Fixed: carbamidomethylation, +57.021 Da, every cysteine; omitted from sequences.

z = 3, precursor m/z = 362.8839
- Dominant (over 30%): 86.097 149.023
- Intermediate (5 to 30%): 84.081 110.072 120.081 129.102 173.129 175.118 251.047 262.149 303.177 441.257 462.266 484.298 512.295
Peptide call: RGLNAISLSR
Reliability: 0.99
Mods: none
Chemical formula: C45H83N17O14
Error: -0.6 ppm
Explained intensity: 69%
Bonds covered: 5 of 9
Residues whose order the peaks leave open: R1-N4, S7-L8
What each peak is: immonium L/I at 86.097, y1+ at 175.118, y2+ at 262.149, b4+ at 441.257, y4+ at 462.266, a5+ at 484.298, b5+ at 512.295

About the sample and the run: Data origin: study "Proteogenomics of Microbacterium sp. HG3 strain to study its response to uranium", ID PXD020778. Origin (species): Microbacterium sp. Experimental condition: strain: HG3. Protease for the digest: trypsin. MS used: Q Exactive HF.